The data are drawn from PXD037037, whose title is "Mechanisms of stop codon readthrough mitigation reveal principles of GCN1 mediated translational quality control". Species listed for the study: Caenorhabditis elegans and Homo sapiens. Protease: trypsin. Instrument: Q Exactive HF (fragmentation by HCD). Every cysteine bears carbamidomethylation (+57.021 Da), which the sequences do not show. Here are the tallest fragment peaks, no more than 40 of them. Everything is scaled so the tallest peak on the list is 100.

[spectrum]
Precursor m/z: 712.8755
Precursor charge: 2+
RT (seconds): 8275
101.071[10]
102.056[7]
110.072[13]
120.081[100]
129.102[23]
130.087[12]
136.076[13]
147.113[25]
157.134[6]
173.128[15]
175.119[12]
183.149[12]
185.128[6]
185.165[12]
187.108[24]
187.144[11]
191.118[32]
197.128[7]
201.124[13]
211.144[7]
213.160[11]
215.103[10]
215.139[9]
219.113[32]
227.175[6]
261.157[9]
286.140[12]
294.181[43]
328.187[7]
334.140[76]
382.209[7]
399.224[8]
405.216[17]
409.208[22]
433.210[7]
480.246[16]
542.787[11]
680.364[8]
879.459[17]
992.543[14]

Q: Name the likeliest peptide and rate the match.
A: FADVLAQSIAN(+0.98)FK
Confidence: confident, 99%

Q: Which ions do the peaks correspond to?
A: 101.071: immonium Q, 120.081: immonium F, 129.102: y1-18, 130.087: y1-17, 147.113: y1, 157.134: internal-LA-28, 173.128: internal-SI-28, 185.128: internal-LA, 185.165: internal-VL-28, 187.108: internal-DV-28, 191.118: a2, 201.124: internal-SI, 213.160: internal-VL, 215.103: internal-DV, 219.113: b2, 286.140: internal-ADV, 294.181: y2, 328.187: internal-DVL, 334.140: b3, 399.224: internal-ADVL, 405.216: a4, 409.208: y3, 433.210: b4, 480.246: y4, 680.364: y6, 879.459: y8, 992.543: y9

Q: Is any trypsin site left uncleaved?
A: Count: 0.

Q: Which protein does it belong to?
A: VWFA domain-containing protein (CELE_T19D12.4, O76836, Caenorhabditis elegans), residues 268 to 280.

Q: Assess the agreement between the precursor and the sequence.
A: Calc. m/z 712.8746, error +1.2 ppm.